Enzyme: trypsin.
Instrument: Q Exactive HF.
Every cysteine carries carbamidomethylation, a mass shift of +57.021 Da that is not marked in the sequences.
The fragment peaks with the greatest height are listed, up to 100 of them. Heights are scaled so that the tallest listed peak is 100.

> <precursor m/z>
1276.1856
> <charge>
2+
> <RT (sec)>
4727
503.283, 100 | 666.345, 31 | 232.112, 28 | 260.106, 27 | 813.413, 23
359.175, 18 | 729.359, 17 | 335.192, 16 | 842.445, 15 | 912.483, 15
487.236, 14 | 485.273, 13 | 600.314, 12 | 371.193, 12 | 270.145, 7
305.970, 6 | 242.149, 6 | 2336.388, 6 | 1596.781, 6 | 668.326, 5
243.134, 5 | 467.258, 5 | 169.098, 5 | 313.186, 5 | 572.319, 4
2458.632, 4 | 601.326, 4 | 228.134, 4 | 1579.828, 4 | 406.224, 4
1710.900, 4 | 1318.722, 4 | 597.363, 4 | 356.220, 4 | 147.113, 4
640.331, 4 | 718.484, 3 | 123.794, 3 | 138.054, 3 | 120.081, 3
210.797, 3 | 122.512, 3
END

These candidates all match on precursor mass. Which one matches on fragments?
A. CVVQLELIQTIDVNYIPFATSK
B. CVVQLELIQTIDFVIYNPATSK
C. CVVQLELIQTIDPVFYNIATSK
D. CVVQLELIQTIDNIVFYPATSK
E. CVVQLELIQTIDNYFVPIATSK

D, namely CVVQLELIQTIDNIVFYPATSK. b and y ion matches: 9 for A, 10 for B, 9 for C, 12 for D and 9 for E.

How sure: fairly high, 90%
Identified fragments:
- y1+, 147.113
- y3+, 335.192
- y5+, 503.283
- y6+, 666.345
- y7+, 813.413
- y8+, 912.483
- b2+, 260.106
- b3+, 359.175
- b4+, 487.236
- b5+, 600.314
- b6+, 729.359
- b7+, 842.445
- y5-H2O+, 485.273
- a2+, 232.112
- a5+, 572.319
- int. PA, 169.098
- int. VQ, 228.134
- int. QL, 242.149
- int. LE, 243.134
- int. PAT, 270.145
- int. LEL, 356.220
- int. QLE, 371.193
- immonium F, 120.081